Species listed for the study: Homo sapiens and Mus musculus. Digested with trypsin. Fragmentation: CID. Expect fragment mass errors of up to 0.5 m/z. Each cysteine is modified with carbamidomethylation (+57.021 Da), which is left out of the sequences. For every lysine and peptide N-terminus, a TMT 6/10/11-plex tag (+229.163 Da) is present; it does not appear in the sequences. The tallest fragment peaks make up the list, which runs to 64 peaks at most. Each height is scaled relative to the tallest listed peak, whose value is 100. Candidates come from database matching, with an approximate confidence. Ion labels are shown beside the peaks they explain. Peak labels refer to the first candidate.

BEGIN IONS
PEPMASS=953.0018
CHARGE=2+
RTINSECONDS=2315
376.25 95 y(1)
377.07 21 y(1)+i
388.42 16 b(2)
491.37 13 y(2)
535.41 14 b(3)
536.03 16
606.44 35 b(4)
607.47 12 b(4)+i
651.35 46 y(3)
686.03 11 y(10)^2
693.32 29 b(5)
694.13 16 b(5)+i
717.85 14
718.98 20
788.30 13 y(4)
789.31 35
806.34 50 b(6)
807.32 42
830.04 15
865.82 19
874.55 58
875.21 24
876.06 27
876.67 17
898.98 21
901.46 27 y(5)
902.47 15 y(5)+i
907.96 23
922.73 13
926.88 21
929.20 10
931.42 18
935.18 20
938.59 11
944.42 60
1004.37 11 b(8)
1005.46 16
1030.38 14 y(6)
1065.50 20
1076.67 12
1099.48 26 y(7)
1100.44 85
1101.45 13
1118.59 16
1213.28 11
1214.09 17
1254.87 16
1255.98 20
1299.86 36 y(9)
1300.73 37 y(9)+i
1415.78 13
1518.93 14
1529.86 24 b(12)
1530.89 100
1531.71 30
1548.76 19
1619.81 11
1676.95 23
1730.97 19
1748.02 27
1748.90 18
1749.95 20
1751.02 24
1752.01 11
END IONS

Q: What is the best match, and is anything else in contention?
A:
- GTFASLS[Dehydrated]ELHCDK	fairly confident, 85%
- GTFASLSE[Dehydrated]LHCDK	doubtful, 5%
The peaks do not settle the modification site.

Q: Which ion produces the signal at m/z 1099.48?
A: m/z 1099.48 is identified as y(7), representing the last 7 residues (SELHCDK), charge 1+.

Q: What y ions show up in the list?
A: y1, y2, y3, y4, y5, y6, y7, y9 and y10.